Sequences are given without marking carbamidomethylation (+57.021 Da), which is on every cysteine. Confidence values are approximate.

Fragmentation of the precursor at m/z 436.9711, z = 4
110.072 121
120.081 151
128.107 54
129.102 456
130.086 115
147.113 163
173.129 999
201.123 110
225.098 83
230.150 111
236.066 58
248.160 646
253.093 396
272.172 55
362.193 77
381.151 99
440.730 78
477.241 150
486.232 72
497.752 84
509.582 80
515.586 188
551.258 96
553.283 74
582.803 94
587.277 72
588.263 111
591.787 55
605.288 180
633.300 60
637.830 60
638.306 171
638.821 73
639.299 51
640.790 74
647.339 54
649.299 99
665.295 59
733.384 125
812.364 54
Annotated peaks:
147.113 y1 +K
248.160 y2 +T
605.288 y5 +QND
733.384 y6 +K
440.730 y7^2 +F
497.752 y8^2 +N
582.803 y10^2 +GI
477.241 y12^3 +HQ
515.586 y13^3 +D
553.283 y14^3 +L
201.123 b2 +SL
129.102 y1-H2O
130.086 y1-NH3
230.150 y2-H2O
587.277 y5-H2O
588.263 y5-NH3
637.830 y11-H2O^2
173.129 a2
225.098 internal-DH-CO
253.093 internal-DH
381.151 internal-DHQ
486.232 internal-KQND
110.072 Imm-H
120.081 Imm-F
Peptide: SLDHQGINFKQNDTK
How sure: moderate
Alternatives: SLDHQAVNFKQNDTK [very weak]
Neutral mass: 1743.855 Da

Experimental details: The sample originates from Homo sapiens. Protein cleavage by trypsin. Precursors were fragmented using HCD.